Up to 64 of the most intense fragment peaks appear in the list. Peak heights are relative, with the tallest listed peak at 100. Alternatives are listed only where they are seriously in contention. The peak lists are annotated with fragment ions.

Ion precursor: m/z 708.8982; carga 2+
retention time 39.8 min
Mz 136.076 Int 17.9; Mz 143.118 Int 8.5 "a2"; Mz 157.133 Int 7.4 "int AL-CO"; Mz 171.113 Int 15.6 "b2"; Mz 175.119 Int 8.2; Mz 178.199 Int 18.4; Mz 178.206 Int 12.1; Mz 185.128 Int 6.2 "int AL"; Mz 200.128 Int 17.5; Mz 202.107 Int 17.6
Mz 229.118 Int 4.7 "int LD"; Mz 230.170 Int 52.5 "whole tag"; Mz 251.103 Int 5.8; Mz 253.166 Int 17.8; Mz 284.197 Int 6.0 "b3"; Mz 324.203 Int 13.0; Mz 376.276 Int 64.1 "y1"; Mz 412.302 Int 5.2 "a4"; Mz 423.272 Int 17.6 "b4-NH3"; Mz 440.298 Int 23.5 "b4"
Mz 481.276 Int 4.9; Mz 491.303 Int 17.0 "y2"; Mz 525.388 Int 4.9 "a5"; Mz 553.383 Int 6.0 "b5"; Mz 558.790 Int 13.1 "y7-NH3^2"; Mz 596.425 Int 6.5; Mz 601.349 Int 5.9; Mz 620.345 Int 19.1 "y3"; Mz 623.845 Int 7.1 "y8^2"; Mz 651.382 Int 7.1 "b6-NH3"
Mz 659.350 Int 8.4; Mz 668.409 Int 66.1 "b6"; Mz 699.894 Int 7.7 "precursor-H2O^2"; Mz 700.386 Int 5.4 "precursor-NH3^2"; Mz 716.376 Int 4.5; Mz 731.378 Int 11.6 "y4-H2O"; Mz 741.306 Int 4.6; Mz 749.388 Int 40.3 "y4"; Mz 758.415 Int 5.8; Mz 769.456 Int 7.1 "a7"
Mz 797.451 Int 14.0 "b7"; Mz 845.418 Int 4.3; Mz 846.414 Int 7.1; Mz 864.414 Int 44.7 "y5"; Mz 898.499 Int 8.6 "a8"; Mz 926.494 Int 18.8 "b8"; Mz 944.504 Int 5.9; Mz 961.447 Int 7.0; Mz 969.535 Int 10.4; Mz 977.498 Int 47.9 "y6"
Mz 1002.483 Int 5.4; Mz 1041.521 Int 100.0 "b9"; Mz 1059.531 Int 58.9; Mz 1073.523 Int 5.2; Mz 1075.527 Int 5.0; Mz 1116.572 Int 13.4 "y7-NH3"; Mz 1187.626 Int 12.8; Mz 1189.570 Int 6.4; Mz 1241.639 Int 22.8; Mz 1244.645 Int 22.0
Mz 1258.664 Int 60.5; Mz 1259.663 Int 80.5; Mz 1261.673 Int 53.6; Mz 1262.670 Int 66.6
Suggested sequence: VALRLDEEDK(tmt) 0.99
Explained intensity: 53%; Source protein: Kynureninase (Kynu, Q9CXF0)

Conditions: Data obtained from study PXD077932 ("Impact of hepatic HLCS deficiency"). Species: Mus musculus. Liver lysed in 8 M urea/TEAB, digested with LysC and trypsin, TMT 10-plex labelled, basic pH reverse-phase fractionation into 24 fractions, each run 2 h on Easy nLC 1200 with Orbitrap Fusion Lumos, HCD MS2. Experimental condition: run type: fraction series; material: liver; genotype: Hlcs floxed; time: 24 h fasted; tmt mix: eGFP-injected control and iCre-injected Hlcs liver knockout; fraction: 10. The digesting enzyme was trypsin. For these measurements the instrument was Orbitrap Fusion Lumos and fragmentation was done by HCD.